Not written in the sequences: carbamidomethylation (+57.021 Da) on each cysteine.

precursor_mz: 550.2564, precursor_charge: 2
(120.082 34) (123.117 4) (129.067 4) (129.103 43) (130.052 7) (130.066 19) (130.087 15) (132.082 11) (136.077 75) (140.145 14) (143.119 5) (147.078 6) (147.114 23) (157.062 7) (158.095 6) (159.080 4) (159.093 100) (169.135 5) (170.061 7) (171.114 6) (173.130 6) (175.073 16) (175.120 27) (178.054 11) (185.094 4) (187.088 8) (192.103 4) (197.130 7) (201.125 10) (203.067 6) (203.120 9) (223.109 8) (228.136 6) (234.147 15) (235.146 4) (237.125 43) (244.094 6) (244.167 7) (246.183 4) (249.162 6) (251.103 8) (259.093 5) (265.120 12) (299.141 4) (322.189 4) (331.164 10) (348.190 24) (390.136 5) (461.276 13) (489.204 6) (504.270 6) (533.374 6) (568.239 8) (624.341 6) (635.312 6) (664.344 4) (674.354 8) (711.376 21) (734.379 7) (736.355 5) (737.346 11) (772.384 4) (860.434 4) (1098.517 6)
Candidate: DSWSYINSK, high, 99%
Elemental formula: C49H70N12O17; Intensity explained: 49%; Cleavages seen: 7 of 8; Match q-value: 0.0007; Protein: Integrin alpha-4 (ITGA4, P13612); Position in protein: 1020-1028; Species: Homo sapiens; Neutral mass: 1098.498 Da
Matched peaks: 129.103 -> y(1)-18; 130.087 -> y(1)-17; 136.077 -> imm(Y); 147.114 -> y(1); 159.093 -> imm(W); 175.073 -> a(2); 203.067 -> b(2); 223.109 -> int SY-28; 228.136 -> int IN; 234.147 -> y(2); 251.103 -> int SY; 331.164 -> y(3)-17; 348.190 -> y(3); 461.276 -> y(4); 624.341 -> y(5); 711.376 -> y(6)

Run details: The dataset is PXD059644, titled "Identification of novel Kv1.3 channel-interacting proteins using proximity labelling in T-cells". Sample organism: Homo sapiens. Sample conditions: strain: Jurkat clone E6-1; material: cells; medium: RPMI-1640 with 10% FBS. The proteins were cleaved with trypsin. Acquisition was done on Q Exactive. Fragment m/z values are singly charged equivalents where a charge could be assigned, and as recorded otherwise.